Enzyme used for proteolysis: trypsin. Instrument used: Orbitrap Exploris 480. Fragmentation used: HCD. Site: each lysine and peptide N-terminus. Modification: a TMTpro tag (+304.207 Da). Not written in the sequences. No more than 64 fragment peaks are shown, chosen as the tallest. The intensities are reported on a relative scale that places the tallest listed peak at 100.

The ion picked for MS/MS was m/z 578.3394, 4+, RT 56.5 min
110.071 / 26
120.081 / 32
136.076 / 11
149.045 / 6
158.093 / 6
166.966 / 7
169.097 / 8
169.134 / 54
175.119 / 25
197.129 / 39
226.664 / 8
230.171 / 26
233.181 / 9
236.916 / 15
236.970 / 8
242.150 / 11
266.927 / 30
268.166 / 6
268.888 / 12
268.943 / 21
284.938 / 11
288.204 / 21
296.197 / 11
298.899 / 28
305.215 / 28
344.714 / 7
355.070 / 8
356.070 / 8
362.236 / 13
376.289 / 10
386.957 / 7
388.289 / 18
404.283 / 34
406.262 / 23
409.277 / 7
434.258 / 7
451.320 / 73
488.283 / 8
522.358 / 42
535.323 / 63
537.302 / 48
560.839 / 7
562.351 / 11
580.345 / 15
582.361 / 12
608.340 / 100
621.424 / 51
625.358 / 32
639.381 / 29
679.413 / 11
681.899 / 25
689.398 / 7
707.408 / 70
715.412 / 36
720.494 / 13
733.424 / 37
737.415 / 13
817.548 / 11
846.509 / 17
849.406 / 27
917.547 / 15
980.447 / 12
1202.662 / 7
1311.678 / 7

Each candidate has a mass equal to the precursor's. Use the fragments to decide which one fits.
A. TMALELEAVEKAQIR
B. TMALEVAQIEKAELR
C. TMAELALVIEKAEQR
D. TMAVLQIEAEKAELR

TMAVLQIEAEKAELR, listed as D. The matched b and y ions number 5 for A, 6 for B, 4 for C and 10 for D.

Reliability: 99%
Peaks accounted for:
y1	175.119
y2	288.204
y4	488.283
y7(2+)	560.839
y8(2+)	625.358
y9(2+)	681.899
b1	406.262
b2	537.302
b3	608.340
b4	707.408
y1-NH3	158.093
y10-NH3(2+)	737.415
b4-H2O	689.398
a3	580.345
a4	679.413
intact tag	305.215